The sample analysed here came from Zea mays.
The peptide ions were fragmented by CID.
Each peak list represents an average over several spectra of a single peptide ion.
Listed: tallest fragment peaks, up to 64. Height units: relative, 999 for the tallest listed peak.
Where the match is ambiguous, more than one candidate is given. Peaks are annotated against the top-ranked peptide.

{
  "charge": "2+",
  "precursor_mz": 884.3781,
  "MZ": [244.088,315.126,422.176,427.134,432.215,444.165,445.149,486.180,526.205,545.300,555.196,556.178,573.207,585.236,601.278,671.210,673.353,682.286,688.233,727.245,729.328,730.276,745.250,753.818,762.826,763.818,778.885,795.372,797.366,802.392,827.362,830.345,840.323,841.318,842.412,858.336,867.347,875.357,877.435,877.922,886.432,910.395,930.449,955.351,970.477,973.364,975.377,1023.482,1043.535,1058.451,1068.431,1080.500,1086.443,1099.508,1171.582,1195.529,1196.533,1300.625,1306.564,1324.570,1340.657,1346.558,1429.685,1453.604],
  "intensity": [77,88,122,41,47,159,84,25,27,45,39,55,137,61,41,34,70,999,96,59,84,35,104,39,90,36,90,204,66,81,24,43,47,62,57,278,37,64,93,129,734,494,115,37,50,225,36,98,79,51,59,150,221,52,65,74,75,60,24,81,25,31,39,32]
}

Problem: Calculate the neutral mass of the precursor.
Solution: From (m/z − 1.00728) × 2 we get 1766.742 Da.

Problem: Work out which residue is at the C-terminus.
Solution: Arginine (R).

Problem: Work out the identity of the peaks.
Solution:
422.176	y3
585.236	y4
682.286	y5
795.372	y6
910.395	y7
1023.482	y8
1080.500	y9
1195.529	y10
1324.570	y11
1453.604	y12
762.826	y13²⁺
244.088	b2
315.126	b3
444.165	b4
573.207	b5
688.233	b6
745.250	b7
858.336	b8
973.364	b9
1086.443	b10
1346.558	b12
1306.564	y11-H2O
753.818	y13-H2O²⁺
555.196	b5-H2O
556.178	b5-NH3
671.210	b6-NH3
727.245	b7-H2O
840.323	b8-H2O
841.318	b8-NH3
955.351	b9-H2O
1068.431	b10-H2O
830.345	a8
1058.451	a10
875.357	prec-H2O²⁺
445.149	int AEED
1196.533	y10+i

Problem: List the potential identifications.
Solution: DQAEEDGIDLPYSC(+57.02)R 99%

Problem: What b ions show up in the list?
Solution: b2, b3, b4, b5, b6, b7, b8, b9, b10 and b12.

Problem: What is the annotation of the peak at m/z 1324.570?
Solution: The peak at m/z 1324.570 is assigned to y11, which represents the last 11 residues (EDGIDLPYSCR), charge 1+.

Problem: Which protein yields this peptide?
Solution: Ferredoxin-1, chloroplastic (FDX1, P27787), residues 78 to 92.